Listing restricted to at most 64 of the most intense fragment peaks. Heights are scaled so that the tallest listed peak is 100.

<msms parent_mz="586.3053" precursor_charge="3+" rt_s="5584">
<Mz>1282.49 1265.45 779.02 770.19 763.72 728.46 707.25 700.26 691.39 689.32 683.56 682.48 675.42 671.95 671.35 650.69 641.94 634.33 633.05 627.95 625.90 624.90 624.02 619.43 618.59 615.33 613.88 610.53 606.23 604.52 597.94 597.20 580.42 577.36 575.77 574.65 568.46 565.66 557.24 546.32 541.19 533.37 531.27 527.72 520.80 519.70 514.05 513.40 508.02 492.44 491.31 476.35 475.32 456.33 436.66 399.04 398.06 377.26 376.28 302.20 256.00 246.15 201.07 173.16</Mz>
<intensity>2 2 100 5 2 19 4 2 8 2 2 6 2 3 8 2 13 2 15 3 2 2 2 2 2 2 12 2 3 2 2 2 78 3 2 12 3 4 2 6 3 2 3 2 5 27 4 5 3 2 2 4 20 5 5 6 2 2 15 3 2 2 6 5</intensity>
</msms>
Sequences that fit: {"SLTNDWEDHLAVK(tmt)": "99%"}
Modified residues: a TMT 6/10/11-plex tag on K13; Chemical formula: C75[13C]4H122N19[15N]O25; Monoisotopic mass: 1755.8995 Da; Mass error: -3.1 ppm; Intensity explained: 74%
Ion assignments:
* 173.16 = a2
* 201.07 = b2
* 302.20 = b3
* 376.28 = y1
* 377.26 = y1 isotope
* 456.33 = y6 2+
* 475.32 = y2
* 476.35 = y2 isotope
* 519.70 = y11 3+
* 531.27 = b5
* 546.32 = y3
* 580.42 = precursor-H2O 3+
* 597.20 = b10-H2O 2+
* 606.23 = b10 2+
* 613.88 = y8 2+
* 633.05 = b11-H2O 2+
* 641.94 = b11 2+
* 671.35 = y9 2+
* 691.39 = b12 2+
* 728.46 = y10 2+
* 779.02 = y11 2+
* 1282.49 = b11

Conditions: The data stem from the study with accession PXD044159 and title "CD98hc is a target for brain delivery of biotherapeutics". The sample was sourced from Homo sapiens. Enzyme: trypsin. Instrument: Orbitrap Fusion (fragmentation by CID). Fragment m/z values are accurate only to about 0.5.